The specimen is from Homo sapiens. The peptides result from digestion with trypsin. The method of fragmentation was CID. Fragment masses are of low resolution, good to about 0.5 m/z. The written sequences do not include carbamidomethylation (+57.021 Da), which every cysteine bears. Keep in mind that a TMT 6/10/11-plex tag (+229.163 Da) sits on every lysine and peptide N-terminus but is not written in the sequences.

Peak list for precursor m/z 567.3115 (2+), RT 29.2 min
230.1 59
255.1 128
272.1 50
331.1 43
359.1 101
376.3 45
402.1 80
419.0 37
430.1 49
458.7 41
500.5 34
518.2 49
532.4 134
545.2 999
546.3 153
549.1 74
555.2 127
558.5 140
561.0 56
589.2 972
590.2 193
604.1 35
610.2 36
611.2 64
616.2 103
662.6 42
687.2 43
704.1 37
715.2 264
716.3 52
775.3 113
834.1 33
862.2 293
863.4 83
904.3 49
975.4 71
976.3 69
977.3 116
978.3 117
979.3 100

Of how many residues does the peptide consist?
Length: 8 residues.

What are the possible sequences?
1. EADAVFPR: 0.99

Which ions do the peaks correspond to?
255.1 [y2-NH3], 272.1 [y2], 331.1 [a1], 359.1 [b1], 402.1 [a2 or y3-NH3], 419.0 [y3], 430.1 [b2], 518.2 [y4], 545.2 [b3], 546.3 [b3 iso1], 558.5 [precursor-H2O++], 589.2 [y5], 590.2 [y5 iso1], 616.2 [b4], 704.1 [y6], 715.2 [b5], 716.3 [b5 iso1], 775.3 [y7], 862.2 [b6], 863.4 [b6 iso1]